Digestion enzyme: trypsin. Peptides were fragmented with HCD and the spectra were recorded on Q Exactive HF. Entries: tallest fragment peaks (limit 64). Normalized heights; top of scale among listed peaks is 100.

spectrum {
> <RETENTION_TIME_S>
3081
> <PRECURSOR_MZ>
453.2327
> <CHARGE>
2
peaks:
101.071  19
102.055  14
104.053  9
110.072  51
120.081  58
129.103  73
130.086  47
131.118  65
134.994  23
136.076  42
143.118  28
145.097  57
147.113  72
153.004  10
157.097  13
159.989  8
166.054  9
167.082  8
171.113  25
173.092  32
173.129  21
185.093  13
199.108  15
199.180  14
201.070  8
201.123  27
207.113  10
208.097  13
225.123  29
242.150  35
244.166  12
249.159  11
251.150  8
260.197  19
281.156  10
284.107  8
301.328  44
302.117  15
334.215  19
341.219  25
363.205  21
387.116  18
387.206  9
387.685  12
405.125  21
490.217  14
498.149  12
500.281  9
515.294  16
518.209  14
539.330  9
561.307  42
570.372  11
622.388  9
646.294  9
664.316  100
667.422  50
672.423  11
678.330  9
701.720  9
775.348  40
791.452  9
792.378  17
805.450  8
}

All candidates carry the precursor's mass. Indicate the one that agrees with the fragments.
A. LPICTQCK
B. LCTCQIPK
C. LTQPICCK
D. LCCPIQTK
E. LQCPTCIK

E. Compare the matched b and y ions: 2 for A, 3 for B, 2 for C, 2 for D and 8 for E.

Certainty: confident
Marked peaks:
664.316 → y6
129.103 → y1-H2O
147.113 → y1
130.086 → y1-NH3
561.307 → y5
775.348 → y7-NH3
242.150 → b2
225.123 → b2-NH3
405.125 → int CPTC
363.205 → y3
260.197 → y2
101.071 → immonium Q
792.378 → y7
302.117 → int CPT
387.685 → y7-H2O 2+
281.156 → y5 2+
284.107 → int CPT-H2O